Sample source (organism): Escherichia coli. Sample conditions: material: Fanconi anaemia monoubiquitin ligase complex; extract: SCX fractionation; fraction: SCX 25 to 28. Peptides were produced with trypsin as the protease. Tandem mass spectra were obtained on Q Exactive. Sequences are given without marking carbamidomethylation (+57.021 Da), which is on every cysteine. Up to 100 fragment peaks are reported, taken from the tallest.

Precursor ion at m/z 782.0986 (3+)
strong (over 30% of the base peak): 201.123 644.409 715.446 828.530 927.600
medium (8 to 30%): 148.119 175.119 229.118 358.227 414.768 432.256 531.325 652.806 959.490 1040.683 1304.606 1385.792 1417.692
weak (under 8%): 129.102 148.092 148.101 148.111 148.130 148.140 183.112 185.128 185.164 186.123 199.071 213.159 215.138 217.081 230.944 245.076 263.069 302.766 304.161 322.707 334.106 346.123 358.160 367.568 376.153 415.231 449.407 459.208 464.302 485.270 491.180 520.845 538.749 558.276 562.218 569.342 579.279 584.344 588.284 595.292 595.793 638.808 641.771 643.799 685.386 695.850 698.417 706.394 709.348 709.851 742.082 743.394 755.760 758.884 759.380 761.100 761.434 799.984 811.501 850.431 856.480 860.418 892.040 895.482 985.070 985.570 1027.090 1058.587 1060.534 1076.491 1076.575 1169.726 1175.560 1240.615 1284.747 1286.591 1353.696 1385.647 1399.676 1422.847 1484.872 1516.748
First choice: DIM[Oxidation]DAGKLVTDELVIALVKER (0.99)
Mods: oxidation on M3 | Formula: C102H178N26O34S | Matched intensity: 82% | Cleavages seen: 17 of 20 | Taxon: Escherichia coli | Stretches of unproven order: D1-I2, G6-L8
Fragment assignments: 175.12: y1+ | 185.13: int. IA | 185.16: int. LV-CO | 186.12: int. GK | 199.07: int. TD-H2O | 201.12: a2+ | 213.16: int. LV | 217.08: int. TD | 229.12: b2+ | 245.08: int. DE | 263.07: int. M[Oxidation]D | 304.16: y2+ | 322.71: y5++ | 334.11: int. M[Oxidation]DA | 346.12: int. TDE | 358.16: int. DEL | 358.23: y6++ | 376.15: b3+ | 414.77: y7++ | 415.23: y3-NH3+ | 432.26: y3+ | 459.21: int. TDEL | 464.30: y8++ | 491.18: b4+ | 520.85: y9++ | 531.33: y4+ | 562.22: b5+ | 579.28: b11-H2O++ | 588.28: b11++ | 643.80: b12-H2O++ | 644.41: y5+ | 652.81: b12++ | 698.42: y6-NH3+ | 709.35: b13++ | 709.85: b13++ isotope | 715.45: y6+ | 758.88: b14++ | 759.38: b14++ isotope | 811.50: y7-NH3+ | 828.53: y7+ | 860.42: b8+ | 892.04: y16++ | 895.48: b9-CH4SO+ | 927.60: y8+ | 959.49: b9+ | 985.07: y18++ | 985.57: y18++ isotope | 1040.68: y9+ | 1058.59: y19++ | 1060.53: b10+ | 1076.58: b20-H2O++ | 1169.73: y10+ | 1175.56: b11+ | 1284.75: y11+ | 1286.59: b12-H2O+ | 1304.61: b12+ | 1353.70: b13-CH4SO+ | 1385.79: y12+ | 1399.68: b13-H2O+ | 1417.69: b13+ | 1484.87: y13+ | 1516.75: b14+